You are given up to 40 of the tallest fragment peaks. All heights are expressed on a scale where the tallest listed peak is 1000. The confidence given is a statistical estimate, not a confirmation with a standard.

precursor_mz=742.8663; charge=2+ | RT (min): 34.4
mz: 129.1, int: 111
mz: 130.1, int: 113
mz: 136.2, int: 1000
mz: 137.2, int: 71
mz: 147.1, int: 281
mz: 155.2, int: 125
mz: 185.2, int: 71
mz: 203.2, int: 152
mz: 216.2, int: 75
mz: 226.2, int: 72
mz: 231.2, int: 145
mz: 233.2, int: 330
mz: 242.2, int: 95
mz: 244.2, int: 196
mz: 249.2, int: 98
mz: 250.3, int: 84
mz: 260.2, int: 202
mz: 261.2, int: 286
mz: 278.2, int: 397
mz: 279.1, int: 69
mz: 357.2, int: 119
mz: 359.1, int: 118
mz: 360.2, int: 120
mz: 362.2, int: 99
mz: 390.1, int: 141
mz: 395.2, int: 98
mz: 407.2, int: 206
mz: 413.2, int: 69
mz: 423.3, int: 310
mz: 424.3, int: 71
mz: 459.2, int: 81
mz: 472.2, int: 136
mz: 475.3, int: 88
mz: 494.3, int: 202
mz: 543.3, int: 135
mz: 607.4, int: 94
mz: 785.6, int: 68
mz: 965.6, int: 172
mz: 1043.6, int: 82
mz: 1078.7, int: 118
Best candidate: YNELDDQLAYLK (secure, 99%)
Formula: C67H101N15O23; Precursor mass error: -1.0 ppm; Explained intensity: 43%; From protein: Dolichyl-diphosphooligosaccharide--protein glycosyltransferase subunit 1 (Rpn1, A0A7M6UGK8); Position in protein: 492-503; Protein's organism: Apis mellifera; Measured neutral mass: 1483.718 Da; Specificity: one end was not made by the enzyme; Order not fixed by the main ion series: Y1-N2, D5-Q7
Peaks accounted for: 129.1 = y1-H2O; 130.1 = y1-NH3; 147.1 = y1; 242.2 = y2-H2O; 260.2 = y2; 261.2 = b2-NH3; 278.2 = b2; 390.1 = b3-NH3; 407.2 = b3; 423.3 = y3; 424.3 = y3 isotope; 494.3 = y4; 607.4 = y5; 965.6 = y8; 1078.7 = y9

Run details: Sample organism: Apis mellifera. Conditions of this sample: material: hemocytes; extract: cell-surface tryptic shaving peptides. The peptides result from digestion with trypsin. Spectra were acquired by HCD fragmentation; the instrument was Orbitrap Exploris 240. Fragment tolerance: 0.5 m/z.